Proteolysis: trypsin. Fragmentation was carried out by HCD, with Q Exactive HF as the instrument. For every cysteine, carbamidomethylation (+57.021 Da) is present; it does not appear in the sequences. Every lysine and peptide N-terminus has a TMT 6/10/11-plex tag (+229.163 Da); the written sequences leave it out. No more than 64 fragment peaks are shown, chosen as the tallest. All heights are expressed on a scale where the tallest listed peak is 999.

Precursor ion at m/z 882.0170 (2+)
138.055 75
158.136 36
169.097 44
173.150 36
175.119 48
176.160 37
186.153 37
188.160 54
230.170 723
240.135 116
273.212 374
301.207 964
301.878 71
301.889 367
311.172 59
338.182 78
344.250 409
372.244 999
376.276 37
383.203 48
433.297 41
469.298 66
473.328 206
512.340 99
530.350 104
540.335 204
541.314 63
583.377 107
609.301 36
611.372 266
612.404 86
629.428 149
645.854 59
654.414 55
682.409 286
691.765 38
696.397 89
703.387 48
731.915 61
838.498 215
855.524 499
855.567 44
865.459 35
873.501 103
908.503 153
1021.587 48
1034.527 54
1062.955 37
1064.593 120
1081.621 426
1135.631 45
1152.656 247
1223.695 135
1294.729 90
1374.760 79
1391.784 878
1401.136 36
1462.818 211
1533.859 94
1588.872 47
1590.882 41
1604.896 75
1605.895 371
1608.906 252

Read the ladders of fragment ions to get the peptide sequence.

The precursor m/z of 882.0170 at charge 2+ translates to a neutral mass of 1762.019 Da.

Take water plus a proton (19.018) as the start and read the y series from the C-terminus:
y1 376.276: +357.258 = K(+229.16)
y2 473.328: +97.052 = P
y3 629.428: +156.100 = R
y5 855.524: +226.096 = perhaps E + P (order unknown)
y7 1081.621: +226.097 = perhaps E + P (order unknown)
y8 1152.656: +71.035 = A
y9 1223.695: +71.039 = A
y10 1294.729: +71.034 = A
y11 1391.784: +97.055 = P
y12 1462.818: +71.034 = A
Final y -> MH+: 300.21 = A with the terminal +229.16

b series, N-terminal residue first, counted from a proton (1.007):
b1 301.207: +300.200 = A with the terminal +229.16
b2 372.244: +71.037 = A
b3 469.298: +97.054 = P
b4 540.335: +71.037 = A
b5 611.372: +71.037 = A
b6 682.409: +71.037 = A
b8 908.503: +226.094 = perhaps E + P (order unknown)

Together the steps give AAPAAA[226.094 Da][226.096 Da]RPK, with each open stretch written as its mass.

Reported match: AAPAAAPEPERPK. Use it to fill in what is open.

Gap 226.094 -> PE (226.095)
Gap 226.096 -> PE (226.095)
Calculated mass 1762.014 Da; observed 1762.019 Da.

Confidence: 0.99
Peak identities: {"b2": 372.24, "b1": 301.21, "y11": 1391.78, "tag ion": 230.17, "y5": 855.52, "y7": 1081.62, "a2": 344.25, "a1": 273.21, "b6": 682.41, "b5": 611.37, "y8": 1152.66, "y5-NH3": 838.50, "y12": 1462.82, "y2": 473.33, "b4": 540.34, "b8": 908.50, "y3": 629.43, "y9": 1223.70, "y7-NH3": 1064.59, "APA internal": 240.14, "a5": 583.38, "precursor-NH3++": 873.50, "a4": 512.34, "y10": 1294.73, "y11++": 696.40, "y3-NH3": 612.40, "y11-NH3": 1374.76, "b3": 469.30, "y7++": 541.31, "y12++": 731.92, "APAA internal": 311.17, "b11++": 645.85, "a6": 654.41, "PER internal": 383.20, "y8-NH3": 1135.63, "AP internal": 169.10, "y1": 376.28, "PEPER internal": 609.30}